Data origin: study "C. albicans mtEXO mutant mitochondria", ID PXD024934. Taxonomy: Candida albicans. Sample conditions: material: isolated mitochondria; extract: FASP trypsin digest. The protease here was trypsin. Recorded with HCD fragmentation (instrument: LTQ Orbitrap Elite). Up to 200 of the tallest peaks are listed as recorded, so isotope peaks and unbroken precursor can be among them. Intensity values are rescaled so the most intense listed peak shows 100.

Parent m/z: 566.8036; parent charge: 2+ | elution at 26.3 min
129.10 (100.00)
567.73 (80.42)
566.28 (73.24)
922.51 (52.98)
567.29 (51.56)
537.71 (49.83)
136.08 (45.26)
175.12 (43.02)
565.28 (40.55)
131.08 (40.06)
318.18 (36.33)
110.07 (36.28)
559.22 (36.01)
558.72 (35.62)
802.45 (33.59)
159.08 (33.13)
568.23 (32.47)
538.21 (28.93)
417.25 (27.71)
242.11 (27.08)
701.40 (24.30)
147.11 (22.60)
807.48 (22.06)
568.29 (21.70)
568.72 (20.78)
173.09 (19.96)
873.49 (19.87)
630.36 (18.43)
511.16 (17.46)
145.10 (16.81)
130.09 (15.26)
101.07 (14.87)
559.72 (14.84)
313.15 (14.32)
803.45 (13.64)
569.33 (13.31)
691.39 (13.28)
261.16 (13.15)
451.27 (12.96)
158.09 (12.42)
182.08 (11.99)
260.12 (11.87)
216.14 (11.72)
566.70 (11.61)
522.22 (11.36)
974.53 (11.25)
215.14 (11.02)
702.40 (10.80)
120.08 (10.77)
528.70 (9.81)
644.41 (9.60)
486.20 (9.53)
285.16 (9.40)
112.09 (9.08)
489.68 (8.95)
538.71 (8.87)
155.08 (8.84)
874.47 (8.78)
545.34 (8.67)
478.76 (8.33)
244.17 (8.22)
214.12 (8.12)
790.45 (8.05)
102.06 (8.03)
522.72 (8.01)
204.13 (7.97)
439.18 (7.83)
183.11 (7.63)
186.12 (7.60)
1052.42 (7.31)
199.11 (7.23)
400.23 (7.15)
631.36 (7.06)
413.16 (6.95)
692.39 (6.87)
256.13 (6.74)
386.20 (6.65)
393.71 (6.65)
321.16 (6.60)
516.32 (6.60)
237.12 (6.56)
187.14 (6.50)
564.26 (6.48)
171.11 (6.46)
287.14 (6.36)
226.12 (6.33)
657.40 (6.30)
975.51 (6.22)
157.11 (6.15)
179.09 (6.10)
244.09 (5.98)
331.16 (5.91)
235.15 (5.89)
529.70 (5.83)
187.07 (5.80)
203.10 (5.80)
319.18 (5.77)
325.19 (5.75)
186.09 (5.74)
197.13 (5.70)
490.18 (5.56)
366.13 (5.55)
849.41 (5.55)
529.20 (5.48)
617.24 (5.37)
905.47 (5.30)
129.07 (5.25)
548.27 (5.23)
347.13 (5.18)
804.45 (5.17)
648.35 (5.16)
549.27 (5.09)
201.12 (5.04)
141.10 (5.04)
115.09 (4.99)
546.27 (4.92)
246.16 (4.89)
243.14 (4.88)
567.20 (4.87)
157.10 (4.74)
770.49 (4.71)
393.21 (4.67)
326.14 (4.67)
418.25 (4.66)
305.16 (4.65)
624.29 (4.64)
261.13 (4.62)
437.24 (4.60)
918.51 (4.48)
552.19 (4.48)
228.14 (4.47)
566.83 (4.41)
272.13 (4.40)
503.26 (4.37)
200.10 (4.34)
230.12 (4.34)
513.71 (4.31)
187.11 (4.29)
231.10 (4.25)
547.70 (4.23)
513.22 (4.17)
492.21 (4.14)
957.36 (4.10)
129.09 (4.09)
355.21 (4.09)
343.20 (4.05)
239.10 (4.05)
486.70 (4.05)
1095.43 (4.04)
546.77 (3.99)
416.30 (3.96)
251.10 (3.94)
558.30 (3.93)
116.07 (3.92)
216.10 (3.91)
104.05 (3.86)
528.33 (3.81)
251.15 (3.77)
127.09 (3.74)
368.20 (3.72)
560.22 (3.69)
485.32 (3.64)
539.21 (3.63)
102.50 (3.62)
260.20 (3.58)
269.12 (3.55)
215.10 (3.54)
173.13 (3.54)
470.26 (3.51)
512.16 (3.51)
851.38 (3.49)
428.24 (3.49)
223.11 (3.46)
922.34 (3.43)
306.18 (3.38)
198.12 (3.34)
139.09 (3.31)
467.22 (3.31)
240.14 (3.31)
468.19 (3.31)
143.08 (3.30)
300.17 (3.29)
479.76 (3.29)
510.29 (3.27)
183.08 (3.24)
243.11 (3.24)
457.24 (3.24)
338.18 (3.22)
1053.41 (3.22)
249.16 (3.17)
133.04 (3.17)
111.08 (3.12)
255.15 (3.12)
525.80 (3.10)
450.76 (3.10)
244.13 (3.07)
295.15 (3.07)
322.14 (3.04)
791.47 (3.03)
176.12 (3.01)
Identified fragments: 147.11 (y1); 204.13 (y2); 261.16 (y3); 318.18 (y4); 417.25 (y5); 516.32 (y6); 630.36 (y7); 701.40 (y8); 802.45 (y9); 873.49 (y10); 974.53 (y11); 159.08 (b2); 260.12 (b3); 331.16 (b4); 503.26 (b6); 129.10 (y1-H2O); 130.09 (y1-NH3); 186.12 (y2-H2O); 187.11 (y2-NH3); 244.13 (y3-NH3); 300.17 (y4-H2O); 393.21 (y9-NH3++); 428.24 (y10-H2O++); 478.76 (y11-H2O++); 242.11 (b3-H2O); 313.15 (b4-H2O); 131.08 (a2); 214.12 (internal-VGG); 269.12 (internal-TAN-H2O); 285.16 (internal-ANV); 287.14 (internal-TAN); 386.20 (internal-TANV); 261.13 (b3 iso1); 319.18 (y4 iso1); 418.25 (y5 iso1); 702.40 (y8 iso1); 803.45 (y9 iso1)
Proposed peptides:
1) SATATANVVGGGK 99%
Error: +3.7 ppm | Order taken from the database: S1-A2
Probable co-eluting peptide: LTQVYKPQR (2+, m/z 566.83): 175.12 (y1); 215.14 (b2); 343.20 (b3); 400.23 (y3); 528.33 (y4); 691.39 (y5)